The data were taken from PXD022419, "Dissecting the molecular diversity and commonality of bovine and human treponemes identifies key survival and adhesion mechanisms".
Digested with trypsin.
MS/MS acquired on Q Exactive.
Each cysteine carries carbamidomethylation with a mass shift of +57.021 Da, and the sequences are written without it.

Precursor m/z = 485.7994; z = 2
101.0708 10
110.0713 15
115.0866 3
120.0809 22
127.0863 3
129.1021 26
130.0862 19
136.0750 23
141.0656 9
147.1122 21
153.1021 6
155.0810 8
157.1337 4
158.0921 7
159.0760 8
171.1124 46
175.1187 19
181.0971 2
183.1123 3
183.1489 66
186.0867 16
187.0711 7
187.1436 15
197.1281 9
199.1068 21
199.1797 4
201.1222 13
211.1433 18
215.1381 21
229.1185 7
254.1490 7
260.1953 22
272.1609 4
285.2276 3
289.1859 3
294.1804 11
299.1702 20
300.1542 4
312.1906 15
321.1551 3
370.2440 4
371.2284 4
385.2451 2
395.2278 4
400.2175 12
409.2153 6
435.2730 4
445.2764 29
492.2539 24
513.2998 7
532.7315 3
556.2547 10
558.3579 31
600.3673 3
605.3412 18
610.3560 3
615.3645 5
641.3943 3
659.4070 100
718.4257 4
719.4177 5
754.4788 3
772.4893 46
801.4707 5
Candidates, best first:
#1 TPITLGQLK 99%
Elemental formula: C44H79N11O13; Theoretical neutral mass: 969.5859 Da; Precursor error: -1.7 ppm; Intensity explained: 71%; Cleavages seen: 7 of 8; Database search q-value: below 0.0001; Source protein: PpiC domain-containing protein (HMPREF9195_00652, A0AA87NS34); Position in protein: 37-45; Neutral mass: 969.584 Da
Peak assignments:
101.0708: immonium Q
129.1021: y1-H2O
130.0862: y1-NH3
147.1122: y1
158.0921: internal-GQ-CO
171.1124: a2
181.0971: b2-H2O
183.1489: internal-PI-CO
186.0867: internal-GQ
187.1436: internal-IT-CO
197.1281: internal-IT-H2O
199.1068: b2
211.1433: internal-PI
215.1381: internal-IT
254.1490: internal-TLG-H2O
260.1953: y2
272.1609: internal-TLG
294.1804: b3-H2O
299.1702: internal-LGQ
312.1906: b3
370.2440: y3-H2O
371.2284: y3-NH3
385.2451: internal-ITLG
395.2278: b4-H2O
400.2175: internal-TLGQ
435.2730: y8^2
445.2764: y4
558.3579: y5
610.3560: internal-PITLGQ
641.3943: y6-H2O
659.4070: y6
754.4788: y7-H2O
772.4893: y7